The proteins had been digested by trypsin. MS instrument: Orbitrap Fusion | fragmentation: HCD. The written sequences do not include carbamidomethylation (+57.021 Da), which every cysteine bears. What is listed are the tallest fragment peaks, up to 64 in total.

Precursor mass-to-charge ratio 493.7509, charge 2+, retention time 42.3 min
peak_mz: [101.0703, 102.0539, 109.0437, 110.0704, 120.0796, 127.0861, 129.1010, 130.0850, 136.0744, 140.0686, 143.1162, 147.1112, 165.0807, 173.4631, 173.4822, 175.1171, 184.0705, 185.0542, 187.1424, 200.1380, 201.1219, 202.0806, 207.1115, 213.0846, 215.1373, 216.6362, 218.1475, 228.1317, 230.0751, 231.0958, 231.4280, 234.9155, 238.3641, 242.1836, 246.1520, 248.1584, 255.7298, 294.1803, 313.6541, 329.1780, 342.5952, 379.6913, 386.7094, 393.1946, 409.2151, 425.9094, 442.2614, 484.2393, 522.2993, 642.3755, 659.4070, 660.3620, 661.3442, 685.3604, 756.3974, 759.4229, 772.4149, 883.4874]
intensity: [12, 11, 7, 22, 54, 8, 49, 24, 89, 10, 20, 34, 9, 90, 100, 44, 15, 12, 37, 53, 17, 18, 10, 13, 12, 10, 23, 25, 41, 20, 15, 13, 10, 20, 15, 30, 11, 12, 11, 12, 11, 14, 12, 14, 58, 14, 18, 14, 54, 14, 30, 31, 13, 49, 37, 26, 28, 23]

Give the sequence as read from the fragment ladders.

A neutral mass of 985.487 Da follows from the precursor at m/z 493.7509 with charge 2+.

The y series is read from the C-terminus and starts from water plus a proton (19.018):
y1 175.1171: +156.0993 = R
y2 246.1520: +71.0349 = A
y3 409.2151: +163.0631 = Y
y4 522.2993: +113.0842 = L/I
y5 685.3604: +163.0611 = Y
y6 756.3974: +71.0370 = A
Spacing between the final y ion and MH+: 230.10 = perhaps E + T, or M + V (order unknown)

The steps fix [230.10]AYLYAR, where a mass stands for residues that they leave open. I and L are not distinguished.

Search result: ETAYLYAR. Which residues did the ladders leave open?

The gap of 230.10 is ET, calculated 230.090.
Calculated mass 985.487 Da; observed 985.487 Da.

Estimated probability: 0.99
Annotated peaks:
a1	102.0539
immonium Y	136.0744
y1	175.1171
b2-H2O	213.0846
b2	231.0958
y2	246.1520
y3	409.2151
y4	522.2993
y5	685.3604
y6	756.3974